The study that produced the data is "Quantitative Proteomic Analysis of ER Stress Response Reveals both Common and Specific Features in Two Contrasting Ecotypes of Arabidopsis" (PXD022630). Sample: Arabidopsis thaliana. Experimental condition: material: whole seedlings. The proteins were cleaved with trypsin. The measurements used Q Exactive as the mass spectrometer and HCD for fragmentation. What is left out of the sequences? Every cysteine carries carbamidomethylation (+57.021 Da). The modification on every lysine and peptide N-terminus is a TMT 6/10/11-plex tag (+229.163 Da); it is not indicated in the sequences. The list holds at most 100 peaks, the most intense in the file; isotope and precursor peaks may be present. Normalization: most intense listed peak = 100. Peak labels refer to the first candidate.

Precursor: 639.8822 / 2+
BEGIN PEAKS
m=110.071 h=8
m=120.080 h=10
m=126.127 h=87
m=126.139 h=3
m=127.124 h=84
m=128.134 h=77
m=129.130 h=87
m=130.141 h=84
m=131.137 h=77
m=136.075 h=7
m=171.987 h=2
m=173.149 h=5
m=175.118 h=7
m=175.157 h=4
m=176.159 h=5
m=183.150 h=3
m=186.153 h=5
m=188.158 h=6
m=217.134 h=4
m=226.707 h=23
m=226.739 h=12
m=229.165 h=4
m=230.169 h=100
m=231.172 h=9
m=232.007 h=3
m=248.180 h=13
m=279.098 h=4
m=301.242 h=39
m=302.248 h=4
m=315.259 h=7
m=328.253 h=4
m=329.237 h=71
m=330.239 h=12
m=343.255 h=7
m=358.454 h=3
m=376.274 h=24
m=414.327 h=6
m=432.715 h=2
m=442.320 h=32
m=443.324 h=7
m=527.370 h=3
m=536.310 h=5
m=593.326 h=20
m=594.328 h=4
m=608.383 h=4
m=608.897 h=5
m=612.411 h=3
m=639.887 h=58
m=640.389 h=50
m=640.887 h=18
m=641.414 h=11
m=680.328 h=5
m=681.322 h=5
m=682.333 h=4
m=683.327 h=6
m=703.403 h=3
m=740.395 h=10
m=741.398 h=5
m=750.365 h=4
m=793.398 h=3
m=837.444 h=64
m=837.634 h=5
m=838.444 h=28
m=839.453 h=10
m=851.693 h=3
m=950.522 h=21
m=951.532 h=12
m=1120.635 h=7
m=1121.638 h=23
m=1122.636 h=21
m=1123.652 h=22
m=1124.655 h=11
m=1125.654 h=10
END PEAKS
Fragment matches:
230.17 cleaved tag
129.13 tag reporter
126.13 tag reporter
130.14 tag reporter
127.12 tag reporter
128.13 tag reporter
131.14 tag reporter
329.24 b1
837.44 y5
639.89 p++
640.39 p++ isotope
301.24 a1
442.32 b2
838.44 y5 isotope
376.27 y1
950.52 y6
593.33 y3
640.89 p++ 2nd isotope
330.24 b1 isotope
951.53 y6 isotope
740.40 y4
120.08 imm(F)
839.45 y5 2nd isotope
231.17 cleaved tag isotope
443.32 b2 isotope
414.33 a2
741.40 y4 isotope
536.31 y2
302.25 a1 isotope
594.33 y3 isotope
Putative peptide: VLPFGCK [high]
PTMs: only the fixed ones
Formula: C54[13C]8H101N11[15N]2O13S
Mass error: -5.7 ppm
Backbone bonds with an ion: 6 of 6
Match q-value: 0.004
Observed mass: 1277.750 Da
Order taken from the database: none